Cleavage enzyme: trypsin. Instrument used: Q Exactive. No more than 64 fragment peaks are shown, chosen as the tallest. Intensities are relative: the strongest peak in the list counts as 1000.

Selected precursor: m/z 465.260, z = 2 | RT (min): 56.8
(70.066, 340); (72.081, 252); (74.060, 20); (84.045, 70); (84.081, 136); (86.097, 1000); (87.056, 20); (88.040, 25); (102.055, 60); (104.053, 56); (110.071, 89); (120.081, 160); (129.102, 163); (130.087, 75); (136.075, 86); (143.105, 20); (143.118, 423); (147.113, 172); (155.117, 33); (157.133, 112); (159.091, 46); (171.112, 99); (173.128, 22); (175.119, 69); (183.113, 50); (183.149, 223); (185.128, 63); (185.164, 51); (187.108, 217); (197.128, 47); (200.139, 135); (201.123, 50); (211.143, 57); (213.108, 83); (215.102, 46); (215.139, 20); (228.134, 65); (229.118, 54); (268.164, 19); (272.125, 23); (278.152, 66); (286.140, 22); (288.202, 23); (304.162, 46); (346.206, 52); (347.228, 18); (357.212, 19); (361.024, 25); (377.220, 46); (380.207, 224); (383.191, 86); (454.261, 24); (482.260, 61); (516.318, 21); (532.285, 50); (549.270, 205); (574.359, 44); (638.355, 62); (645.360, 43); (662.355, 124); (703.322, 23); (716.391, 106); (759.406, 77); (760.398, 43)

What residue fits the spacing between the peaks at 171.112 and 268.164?
They sit 97.052 apart, and that matches proline (P) (residue mass 97.053).

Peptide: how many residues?
Length: 9 residues.

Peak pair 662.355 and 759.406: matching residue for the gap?
Difference 97.051, in line with proline (P) (residue mass 97.053).

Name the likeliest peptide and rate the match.
* GLPIGDVMK - 99%

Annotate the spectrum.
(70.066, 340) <Imm-P>; (72.081, 252) <Imm-V>; (74.060, 20) <?>; (84.045, 70) <?>; (84.081, 136) <Imm-K-NH3>; (86.097, 1000) <Imm-L/I>; (87.056, 20) <?>; (88.040, 25) <Imm-D>; (102.055, 60) <?>; (104.053, 56) <Imm-M>; (110.071, 89) <?>; (120.081, 160) <?>; (129.102, 163) <y1-H2O>; (130.087, 75) <y1-NH3>; (136.075, 86) <?>; (143.105, 20) <?>; (143.118, 423) <a2>; (147.113, 172) <y1>; (155.117, 33) <?>; (157.133, 112) <?>; (159.091, 46) <?>; (171.112, 99) <b2>; (173.128, 22) <?>; (175.119, 69) <?>; (183.113, 50) <?>; (183.149, 223) <LP-CO internal>; (185.128, 63) <?>; (185.164, 51) <?>; (187.108, 217) <DV-CO internal>; (197.128, 47) <?>; (200.139, 135) <?>; (201.123, 50) <?>; (211.143, 57) <LP internal>; (213.108, 83) <?>; (215.102, 46) <DV internal>; (215.139, 20) <?>; (228.134, 65) <?>; (229.118, 54) <?>; (268.164, 19) <b3>; (272.125, 23) <GDV internal>; (278.152, 66) <y2>; (286.140, 22) <?>; (288.202, 23) <?>; (304.162, 46) <?>; (346.206, 52) <?>; (347.228, 18) <?>; (357.212, 19) <?>; (361.024, 25) <?>; (377.220, 46) <y3>; (380.207, 224) <y7²⁺>; (383.191, 86) <PIGD internal>; (454.261, 24) <?>; (482.260, 61) <PIGDV internal>; (516.318, 21) <?>; (532.285, 50) <?>; (549.270, 205) <y5>; (574.359, 44) <?>; (638.355, 62) <?>; (645.360, 43) <?>; (662.355, 124) <y6>; (703.322, 23) <?>; (716.391, 106) <?>; (759.406, 77) <y7>; (760.398, 43) <?>
Probably co-isolated: GLDIWAQK (2+, m/z 465.76): b3 286.140, y3 346.206, y4 532.285, y6 760.398